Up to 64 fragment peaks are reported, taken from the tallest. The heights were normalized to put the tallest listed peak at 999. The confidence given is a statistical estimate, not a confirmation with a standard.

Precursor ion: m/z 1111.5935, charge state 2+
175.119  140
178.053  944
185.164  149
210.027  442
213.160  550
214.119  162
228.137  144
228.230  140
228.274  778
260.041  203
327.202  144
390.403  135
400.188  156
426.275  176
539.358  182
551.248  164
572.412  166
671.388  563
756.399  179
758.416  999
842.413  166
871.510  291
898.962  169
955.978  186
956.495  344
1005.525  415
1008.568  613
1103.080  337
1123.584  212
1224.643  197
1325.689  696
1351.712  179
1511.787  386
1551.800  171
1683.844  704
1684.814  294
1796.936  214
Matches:
* VLVNLGDSVTTDHISPAGSIAR (confident, 99%)
Modified residues: none | Precursor error: +1.0 ppm | Share of listed intensity explained: 69% | Order not shown by the fragments: V1-L2, G6-D7, S8-V9, P16-A21
Fragment matches: y1 (175.12); y7 (671.39); y8 (758.42); y9 (871.51); y10 (1008.57); y11 (1123.58); y12 (1224.64); y13 (1325.69); y15 (1511.79); y15^2+ (756.40); y17 (1683.84); y17^2+ (842.41); y18 (1796.94); y18^2+ (898.96); y19^2+ (955.98); y20^2+ (1005.53); b2 (213.16); b4 (426.28); b5 (539.36); b13 (1351.71); b15 (1551.80); a2 (185.16); precursor-17^2+ (1103.08); internal VN (214.12); internal NL (228.14); internal NLGD (400.19)

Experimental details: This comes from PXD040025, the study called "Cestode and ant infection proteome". The sample was obtained from Temnothorax nylanderi. Haemolymph in ammonium bicarbonate, reduced (DTT), alkylated (iodoacetamide), LysC/trypsin digested, C18 StageTip; nanoLC 50 cm C18, 90 min gradient, Orbitrap Exploris 480 Top20 DDA with HCD. The proteins were cleaved with trypsin. Fragmentation was carried out by HCD.